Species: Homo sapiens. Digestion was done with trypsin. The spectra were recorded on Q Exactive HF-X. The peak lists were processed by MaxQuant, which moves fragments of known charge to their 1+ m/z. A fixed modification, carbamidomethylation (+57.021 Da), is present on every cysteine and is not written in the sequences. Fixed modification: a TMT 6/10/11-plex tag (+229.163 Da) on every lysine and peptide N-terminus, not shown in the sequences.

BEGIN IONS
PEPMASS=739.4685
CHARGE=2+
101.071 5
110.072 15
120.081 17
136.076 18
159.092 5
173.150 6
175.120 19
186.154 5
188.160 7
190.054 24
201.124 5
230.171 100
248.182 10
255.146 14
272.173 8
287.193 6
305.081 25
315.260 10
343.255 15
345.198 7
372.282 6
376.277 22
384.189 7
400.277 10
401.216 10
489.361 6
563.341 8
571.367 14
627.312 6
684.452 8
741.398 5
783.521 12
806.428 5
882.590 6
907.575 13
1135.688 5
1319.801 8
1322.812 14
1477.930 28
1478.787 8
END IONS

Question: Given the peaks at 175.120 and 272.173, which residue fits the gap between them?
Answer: A residue mass of 97.053, that of proline (P), matches the observed gap of 97.053.

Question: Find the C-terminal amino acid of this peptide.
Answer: Arginine, R.

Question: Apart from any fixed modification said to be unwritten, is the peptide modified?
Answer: None to report.

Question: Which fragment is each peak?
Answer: 175.120 y1, 272.173 y2, 907.575 y8, 1135.688 y10, 343.255 b1, 571.367 b3, 684.452 b4, 783.521 b5, 882.590 b6, 255.146 y2-NH3, 315.260 a1, 1477.930 p, 101.071 Imm-Q, 230.171 tag ion

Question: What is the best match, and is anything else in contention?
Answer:
#1 LLDLVVQPVPR - 99%